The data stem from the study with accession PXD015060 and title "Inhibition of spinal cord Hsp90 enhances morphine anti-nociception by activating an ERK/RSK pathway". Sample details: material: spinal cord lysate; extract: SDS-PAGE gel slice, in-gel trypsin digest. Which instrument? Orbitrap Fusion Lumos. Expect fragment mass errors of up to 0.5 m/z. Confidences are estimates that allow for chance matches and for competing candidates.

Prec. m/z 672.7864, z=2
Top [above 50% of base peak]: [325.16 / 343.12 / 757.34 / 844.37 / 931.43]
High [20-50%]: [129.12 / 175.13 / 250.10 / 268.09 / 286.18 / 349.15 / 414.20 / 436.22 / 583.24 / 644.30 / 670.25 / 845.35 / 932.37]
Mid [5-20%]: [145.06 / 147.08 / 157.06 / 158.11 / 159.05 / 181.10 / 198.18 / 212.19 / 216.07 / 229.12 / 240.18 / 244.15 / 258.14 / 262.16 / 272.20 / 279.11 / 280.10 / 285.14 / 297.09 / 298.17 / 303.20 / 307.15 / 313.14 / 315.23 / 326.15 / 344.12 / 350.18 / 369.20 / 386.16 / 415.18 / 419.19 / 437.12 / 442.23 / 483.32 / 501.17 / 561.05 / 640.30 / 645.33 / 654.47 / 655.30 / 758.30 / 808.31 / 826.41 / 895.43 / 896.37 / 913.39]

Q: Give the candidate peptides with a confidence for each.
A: (-nh3)-QSSGASSSSFSSSR (0.99)

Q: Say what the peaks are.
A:
* 157.06 = y1-H2O
* 175.13 = y1
* 181.10 = b2-H2O
* 244.15 = y2-H2O
* 258.14 = a3
* 262.16 = y2
* 268.09 = b3-H2O
* 286.18 = b3
* 325.16 = b4-H2O
* 343.12 = b4
* 349.15 = y3
* 350.18 = y3 isotope
* 386.16 = a5
* 414.20 = b5
* 415.18 = b5 isotope
* 419.19 = y4-NH3
* 436.22 = y4
* 437.12 = y4 isotope
* 501.17 = b6
* 583.24 = y5
* 670.25 = y6
* 757.34 = y7
* 758.30 = y7 isotope
* 826.41 = y8-H2O
* 844.37 = y8
* 845.35 = y8 isotope
* 913.39 = y9-H2O
* 931.43 = y9
* 932.37 = y9 isotope

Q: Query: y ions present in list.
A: y1, y2, y3, y4, y5, y6, y7, y8 and y9.

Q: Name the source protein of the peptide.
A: ATP-dependent RNA helicase DDX3X (Ddx3x, Q62167), residues 604 to 617.

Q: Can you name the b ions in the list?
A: b3, b4, b5 and b6.